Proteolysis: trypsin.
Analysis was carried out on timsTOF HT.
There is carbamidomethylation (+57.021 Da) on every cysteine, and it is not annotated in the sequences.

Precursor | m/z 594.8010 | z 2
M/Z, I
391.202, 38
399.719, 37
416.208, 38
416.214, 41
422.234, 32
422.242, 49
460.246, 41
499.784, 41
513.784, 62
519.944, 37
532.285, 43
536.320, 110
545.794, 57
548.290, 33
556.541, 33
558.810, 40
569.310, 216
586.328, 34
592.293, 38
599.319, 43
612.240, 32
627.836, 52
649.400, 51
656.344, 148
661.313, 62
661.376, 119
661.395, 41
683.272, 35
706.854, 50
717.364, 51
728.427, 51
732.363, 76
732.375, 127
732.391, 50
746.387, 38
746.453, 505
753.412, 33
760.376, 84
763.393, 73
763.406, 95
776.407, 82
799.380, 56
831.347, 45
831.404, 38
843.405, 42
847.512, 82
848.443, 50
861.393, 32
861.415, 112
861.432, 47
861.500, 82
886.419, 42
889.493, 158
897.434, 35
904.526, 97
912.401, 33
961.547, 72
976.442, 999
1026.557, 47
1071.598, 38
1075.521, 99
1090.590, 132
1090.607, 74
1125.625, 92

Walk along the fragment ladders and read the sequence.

Precursor: m/z 594.8010; charge: 2+; neutral mass: 1187.587 Da.

Beginning at water plus a proton (19.018), read the y ions from the C-terminus:
y(n) 422.242: +403.224 = an unresolved gap
y(n) 569.310: +147.068 = F
y(n) 732.375: +163.065 = Y
y(n) 861.415: +129.040 = E
y(n) 976.442: +115.027 = D
y(n) 1075.521: +99.079 = V
Mass difference, last y ion to MH+: 113.07 = L/I

Result: LVDEYF[403.224], incomplete where a mass is shown. Read L as L or I.

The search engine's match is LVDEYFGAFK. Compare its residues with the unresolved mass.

The gap of 403.224 is GAFK, calculated 403.222.
The whole peptide comes to 1187.586 Da, against 1187.587 measured.

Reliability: 0.99
Peak assignments: 976.442: y8 | 569.310: y5 | 732.375: y6 | 861.415: y7 | 1075.521: y9 | 422.242: y4 | 843.405: y7-H2O